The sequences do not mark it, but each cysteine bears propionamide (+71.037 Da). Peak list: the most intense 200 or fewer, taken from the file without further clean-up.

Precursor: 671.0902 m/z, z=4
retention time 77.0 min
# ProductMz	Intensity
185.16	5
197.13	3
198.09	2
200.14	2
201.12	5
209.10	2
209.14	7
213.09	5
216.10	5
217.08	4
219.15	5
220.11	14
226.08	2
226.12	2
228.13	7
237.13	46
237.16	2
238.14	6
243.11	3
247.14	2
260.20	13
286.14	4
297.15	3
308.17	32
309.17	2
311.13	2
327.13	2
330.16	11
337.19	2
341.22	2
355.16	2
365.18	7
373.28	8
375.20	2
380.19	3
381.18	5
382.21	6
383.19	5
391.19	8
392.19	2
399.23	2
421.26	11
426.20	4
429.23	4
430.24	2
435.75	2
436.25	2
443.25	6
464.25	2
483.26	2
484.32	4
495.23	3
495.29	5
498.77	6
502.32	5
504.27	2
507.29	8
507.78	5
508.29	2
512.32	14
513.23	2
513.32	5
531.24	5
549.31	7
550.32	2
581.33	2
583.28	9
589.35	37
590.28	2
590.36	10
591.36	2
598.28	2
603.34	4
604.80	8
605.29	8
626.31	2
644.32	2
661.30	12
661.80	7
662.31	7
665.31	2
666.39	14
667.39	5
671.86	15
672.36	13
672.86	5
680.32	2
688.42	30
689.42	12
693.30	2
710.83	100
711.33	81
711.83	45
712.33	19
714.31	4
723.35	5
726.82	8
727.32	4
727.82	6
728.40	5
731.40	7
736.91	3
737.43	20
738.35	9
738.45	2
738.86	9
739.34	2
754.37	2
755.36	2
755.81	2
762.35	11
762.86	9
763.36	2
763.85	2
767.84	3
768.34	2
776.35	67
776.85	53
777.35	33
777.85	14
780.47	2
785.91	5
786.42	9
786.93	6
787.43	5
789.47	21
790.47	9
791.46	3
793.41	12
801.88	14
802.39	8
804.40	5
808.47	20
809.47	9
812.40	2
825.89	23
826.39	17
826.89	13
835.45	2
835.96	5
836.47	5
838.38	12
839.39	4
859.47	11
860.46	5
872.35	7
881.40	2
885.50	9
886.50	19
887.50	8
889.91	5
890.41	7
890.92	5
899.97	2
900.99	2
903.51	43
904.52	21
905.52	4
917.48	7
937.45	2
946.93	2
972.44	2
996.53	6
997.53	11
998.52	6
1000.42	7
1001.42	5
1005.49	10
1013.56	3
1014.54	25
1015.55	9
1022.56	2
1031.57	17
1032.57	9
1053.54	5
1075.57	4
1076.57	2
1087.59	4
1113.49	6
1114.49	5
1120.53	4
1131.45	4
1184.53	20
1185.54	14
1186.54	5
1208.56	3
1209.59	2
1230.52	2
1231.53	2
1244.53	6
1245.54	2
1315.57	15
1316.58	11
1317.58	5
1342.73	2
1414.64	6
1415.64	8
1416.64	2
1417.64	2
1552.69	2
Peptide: VHAIQCDVRDPDMVQNTVSELIK 99%
Mods: only the fixed ones
Mass error: +0.2 ppm
Bonds covered: 17 of 22
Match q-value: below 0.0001
From protein: 2,4-dienoyl-CoA reductase [(3E)-enoyl-CoA-producing], mitochondrial (DECR1, Q16698)
Protein positions: 111-133
Species: Homo sapiens
Measured neutral mass: 2680.332 Da
Stretches of unproven order: V1-H2, C6-D7, R9-D10, P11-D12, I22-K23
Annotation:
- y2, 260.20
- y3, 373.28
- y4, 502.32
- y5, 589.35
- y6, 688.42
- y7, 789.47
- y8, 903.51
- y9, 1031.57
- y19 3+, 754.37
- b2, 237.13
- b3, 308.17
- b4, 421.26
- b5, 549.31
- b7, 838.38
- b8, 937.45
- b10 2+, 604.80
- b12 2+, 710.83
- b13 2+, 776.35
- b14 2+, 825.89
- b15 2+, 889.91
- b16 2+, 946.93
- b17 3+, 665.31
- y8-H2O, 885.50
- y9-H2O, 1013.56
- y9-NH3, 1014.54
- y9-H2O 2+, 507.29
- b13-NH3 2+, 767.84
- b15-NH3 2+, 881.40
- a2, 209.14
- NT-H2O internal, 198.09
- VQ-CO internal, 200.14
- TV internal, 201.12
- HA internal, 209.10
- DP internal, 213.09
- NT internal, 216.10
- SE internal, 217.08
- VQ internal, 228.13
- QN internal, 243.11
- SEL internal, 330.16
- VSEL internal, 429.23
- SELI internal, 443.25
- b2 iso1, 238.14
- b3 iso1, 309.17
- y9-H2O 2+ iso1, 507.78
- y9-H2O 2+ iso2, 508.29
- b5 iso1, 550.32
- y5 iso1, 590.36
- y5 iso2, 591.36
- b10 2+ iso1, 605.29
- y6 iso1, 689.42
- b12 2+ iso1, 711.33
- b12 2+ iso2, 711.83
- b12 2+ iso3, 712.33
- b13-NH3 2+ iso1, 768.34
- b13 2+ iso1, 776.85
- b13 2+ iso2, 777.35
- b13 2+ iso3, 777.85
- y7 iso1, 790.47
- b14 2+ iso1, 826.39
- b14 2+ iso2, 826.89
- b7 iso1, 839.39
- b15 2+ iso1, 890.41
- b15 2+ iso2, 890.92
- y8 iso1, 904.52
- y8 iso2, 905.52
- y9-NH3 iso1, 1015.55
- y9 iso1, 1032.57

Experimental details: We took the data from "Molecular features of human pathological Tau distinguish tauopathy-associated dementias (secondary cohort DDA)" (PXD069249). The material is from Homo sapiens. Pathological Tau was isolated from post-mortem brain tissue of people with different tauopathies to find disease-specific molecular features. This subset compares progressive supranuclear palsy, corticobasal degeneration and Pick's disease in one brain region (Brodmann area 39). Digestion was done with trypsin. Which instrument and fragmentation? Q Exactive HF and HCD.